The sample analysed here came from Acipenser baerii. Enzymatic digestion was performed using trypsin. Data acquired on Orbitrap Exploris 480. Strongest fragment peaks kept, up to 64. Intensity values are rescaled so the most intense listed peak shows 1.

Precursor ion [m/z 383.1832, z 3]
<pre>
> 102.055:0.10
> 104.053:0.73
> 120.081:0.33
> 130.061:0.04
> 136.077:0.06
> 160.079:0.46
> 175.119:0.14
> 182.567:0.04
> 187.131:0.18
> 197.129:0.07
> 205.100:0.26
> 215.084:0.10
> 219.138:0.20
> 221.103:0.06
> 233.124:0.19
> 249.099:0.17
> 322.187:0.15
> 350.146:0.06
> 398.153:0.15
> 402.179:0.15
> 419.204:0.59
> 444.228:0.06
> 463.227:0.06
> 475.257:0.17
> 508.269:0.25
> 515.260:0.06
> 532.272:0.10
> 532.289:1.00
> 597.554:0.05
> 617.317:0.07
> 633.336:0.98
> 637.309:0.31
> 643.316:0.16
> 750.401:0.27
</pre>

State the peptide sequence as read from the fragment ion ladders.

The precursor ion at m/z 383.1832 carries charge 3+, so its neutral mass is 1146.528 Da.

For the y series, read from the C-terminus and start from water plus a proton (19.018):
y1 175.119: +156.101 = R
y2 322.187: +147.068 = F
y3 508.269: +186.082 = W
y4 637.309: +129.040 = E
y5 750.401: +113.092 = L/I
MH+ - last y ion: 397.13 = residues not identified by this step

Putting the steps together: <gap 397.13>LEWFR. This is not a full sequence. Leu and Ile weigh the same, so both are written L.

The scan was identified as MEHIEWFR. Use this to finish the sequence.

- MEH: calculated 397.142, observed 397.13
The whole peptide comes to 1146.528 Da, against 1146.528 measured.

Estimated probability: 0.99
Peak assignments:
175.119,y1
322.187,y2
508.269,y3
637.309,y4
750.401,y5
444.228,y6^2
398.153,b3
102.055,immonium E
104.053,immonium M
120.081,immonium F